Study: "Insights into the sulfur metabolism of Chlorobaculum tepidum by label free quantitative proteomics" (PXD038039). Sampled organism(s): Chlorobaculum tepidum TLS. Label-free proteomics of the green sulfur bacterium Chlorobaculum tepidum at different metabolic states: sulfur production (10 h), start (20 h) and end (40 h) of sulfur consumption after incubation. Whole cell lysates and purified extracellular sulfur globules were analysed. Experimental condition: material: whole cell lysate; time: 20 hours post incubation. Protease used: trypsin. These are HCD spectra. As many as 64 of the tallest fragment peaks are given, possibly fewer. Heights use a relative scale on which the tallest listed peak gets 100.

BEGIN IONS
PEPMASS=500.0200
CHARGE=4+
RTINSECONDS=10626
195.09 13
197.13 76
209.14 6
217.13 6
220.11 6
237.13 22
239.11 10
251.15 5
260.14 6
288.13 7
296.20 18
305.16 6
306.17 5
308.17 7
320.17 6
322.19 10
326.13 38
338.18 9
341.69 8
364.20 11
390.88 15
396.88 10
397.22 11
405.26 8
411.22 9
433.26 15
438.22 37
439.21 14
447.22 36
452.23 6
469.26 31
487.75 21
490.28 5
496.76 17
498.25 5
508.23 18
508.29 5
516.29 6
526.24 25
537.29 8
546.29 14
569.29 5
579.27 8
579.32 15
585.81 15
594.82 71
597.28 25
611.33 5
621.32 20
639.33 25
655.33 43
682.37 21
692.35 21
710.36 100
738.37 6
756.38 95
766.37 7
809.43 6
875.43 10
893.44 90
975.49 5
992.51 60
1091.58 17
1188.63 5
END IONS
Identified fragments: y2 +FR 322.19, y3 +F 469.26, y4 +W 655.33, y5 +T 756.38, y6 +H 893.44, y6^2 447.22, y7 +V 992.51, y7^2 496.76, y8 +V 1091.58, y8^2 546.29, y9 +P 1188.63, y9^2 594.82, y9^3 396.88, b3 +MGH 326.13, b4 +I 439.21, b4^2 220.11, b5 +S 526.24, b6 +L 639.33, b6^2 320.17, b7 +A 710.36, b8 +V 809.43, y2-NH3 305.16, y3-NH3 452.23, y5-H2O 738.37, y6-H2O 875.43, y6-H2O^2 438.22, y7-NH3 975.49, y7-H2O^2 487.75, y8-H2O^2 537.29, y9-H2O^2 585.81, b5-H2O 508.23, b6-H2O 621.32, b7-H2O 692.35, a4 411.22, a5 498.25, a6 611.33, a7 682.37, internal GH 195.09, internal VP 197.13, internal VH-CO 209.14, internal VH 237.13, internal HT 239.11, internal HI 251.15, internal TW-CO 260.14, internal TW 288.13, internal VPV 296.20, internal GHI 308.17, internal HIS 338.18, internal PVVH 433.26, y9^3 iso1 397.22
Top hit: MGHISLAVPVVHTWFFR
Probability: 99%
Modified residues: none
Molecular formula: C96H141N25O20S
Theoretical neutral mass: 1996.0505 Da
Protein: DNA-directed RNA polymerase subunit beta' (rpoC, Q8KG14)
Protein positions: 99-115
Protein's organism: Chlorobaculum tepidum
Measured neutral mass: 1996.051 Da
Order not shown by the fragments: M1-H3, F16-R17